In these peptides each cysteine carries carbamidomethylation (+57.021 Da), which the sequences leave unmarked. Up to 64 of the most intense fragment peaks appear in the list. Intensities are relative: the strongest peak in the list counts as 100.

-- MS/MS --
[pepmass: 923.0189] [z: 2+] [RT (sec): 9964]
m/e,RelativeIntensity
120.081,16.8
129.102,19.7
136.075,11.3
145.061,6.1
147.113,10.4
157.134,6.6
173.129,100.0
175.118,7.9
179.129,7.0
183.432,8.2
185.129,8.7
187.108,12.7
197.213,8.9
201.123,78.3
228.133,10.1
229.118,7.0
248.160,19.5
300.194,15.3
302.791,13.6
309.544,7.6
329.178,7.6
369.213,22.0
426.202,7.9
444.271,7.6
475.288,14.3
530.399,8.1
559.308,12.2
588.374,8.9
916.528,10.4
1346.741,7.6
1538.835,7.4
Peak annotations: 147.113 = y1 +K, 248.160 = y2 +T, 475.288 = y4 +NI, 588.374 = y5 +L, 916.528 = y8 +TNL, 201.123 = b2 +SI, 300.194 = b3 +V, 129.102 = y1-H2O, 369.213 = b4-H2O, 173.129 = a2, 187.108 = internal VS, 228.133 = internal NL, 229.118 = internal DL
Best hit: SIVSISNDLTNLLNITK
Reliability: strong, 90%
Chemical formula: C80H141N21O28 | Mass error: -1.2 ppm | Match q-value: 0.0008 | From protein: Phage-related protein (PMI3497, B4F2R3) | Order not fixed by the main ion series: S1-I2, S4-L9, T10-L12, N14-I15

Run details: The study covers Candida albicans and Proteus mirabilis HI4320. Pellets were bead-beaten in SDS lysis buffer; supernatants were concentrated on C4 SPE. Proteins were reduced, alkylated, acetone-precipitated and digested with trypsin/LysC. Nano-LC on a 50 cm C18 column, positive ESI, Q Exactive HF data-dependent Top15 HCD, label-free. Sample conditions: strain: HI4320; medium: KBM cell culture medium; treatment: none (unconditioned medium); time: 5 h. Proteolysis: trypsin. Acquisition was done on Q Exactive HF.